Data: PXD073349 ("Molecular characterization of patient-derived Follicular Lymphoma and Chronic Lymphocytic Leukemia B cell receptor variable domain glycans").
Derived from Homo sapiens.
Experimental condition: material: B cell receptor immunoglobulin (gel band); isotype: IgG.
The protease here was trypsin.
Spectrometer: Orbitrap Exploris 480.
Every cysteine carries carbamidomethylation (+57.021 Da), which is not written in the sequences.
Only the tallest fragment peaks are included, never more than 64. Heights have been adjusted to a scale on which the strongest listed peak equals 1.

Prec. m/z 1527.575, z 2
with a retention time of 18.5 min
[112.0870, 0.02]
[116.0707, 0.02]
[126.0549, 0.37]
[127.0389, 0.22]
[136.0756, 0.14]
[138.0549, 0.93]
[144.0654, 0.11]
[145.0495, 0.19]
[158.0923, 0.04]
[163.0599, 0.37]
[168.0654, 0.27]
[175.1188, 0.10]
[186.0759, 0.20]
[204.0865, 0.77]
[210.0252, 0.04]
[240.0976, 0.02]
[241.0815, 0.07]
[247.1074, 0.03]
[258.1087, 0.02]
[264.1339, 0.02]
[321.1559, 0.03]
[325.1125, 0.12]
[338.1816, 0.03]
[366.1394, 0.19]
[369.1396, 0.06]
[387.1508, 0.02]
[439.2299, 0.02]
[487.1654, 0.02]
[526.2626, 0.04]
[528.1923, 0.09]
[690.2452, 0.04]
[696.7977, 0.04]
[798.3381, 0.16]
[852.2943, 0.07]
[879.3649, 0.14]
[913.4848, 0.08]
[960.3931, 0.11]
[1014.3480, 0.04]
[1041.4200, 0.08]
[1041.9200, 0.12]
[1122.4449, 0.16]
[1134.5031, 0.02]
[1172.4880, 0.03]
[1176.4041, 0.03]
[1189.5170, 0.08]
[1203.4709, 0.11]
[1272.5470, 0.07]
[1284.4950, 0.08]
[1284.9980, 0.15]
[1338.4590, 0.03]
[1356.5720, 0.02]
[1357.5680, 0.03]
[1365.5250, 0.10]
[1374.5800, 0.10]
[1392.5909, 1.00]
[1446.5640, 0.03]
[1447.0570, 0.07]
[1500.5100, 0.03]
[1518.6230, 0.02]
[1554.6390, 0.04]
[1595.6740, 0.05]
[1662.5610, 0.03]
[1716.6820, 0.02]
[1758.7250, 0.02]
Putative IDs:
#1 EEQYN(+1864.63)STYR, probability 0.90
Modified residues: an N-glycan of composition HexNAc2Hex9 on N5; Molecular formula: C120H188N16O75; Monoisotopic mass: 3053.1389 Da; Share of listed intensity explained: 64%; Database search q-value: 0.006; Residues the ladder does not order: E1-Q3, Y4-N5
Fragment annotation:
m/z 112.0870: imm. R-NH3
m/z 136.0756: imm. Y
m/z 138.0549: HexNAc fragment oxonium
m/z 144.0654: HexNAc fragment oxonium
m/z 158.0923: y1-NH3
m/z 168.0654: HexNAc-2H2O oxonium
m/z 175.1188: y1
m/z 186.0759: HexNAc-H2O oxonium
m/z 204.0865: HexNAc oxonium
m/z 240.0976: int. EQ-H2O
m/z 241.0815: b2-H2O
m/z 258.1087: int. EQ
m/z 321.1559: y2-NH3
m/z 338.1816: y2
m/z 366.1394: HexHexNAc oxonium
m/z 369.1396: b3-H2O
m/z 387.1508: b3
m/z 439.2299: y3
m/z 526.2626: y4
m/z 528.1923: Hex2HexNAc oxonium
m/z 696.7977: Y1++
m/z 798.3381: Y2++
m/z 879.3649: Y3++
m/z 960.3931: Y4++
m/z 1041.4200: Y5++
m/z 1041.9200: Y5++ isotope
m/z 1189.5170: Y0
m/z 1392.5909: Y1
m/z 1595.6740: Y2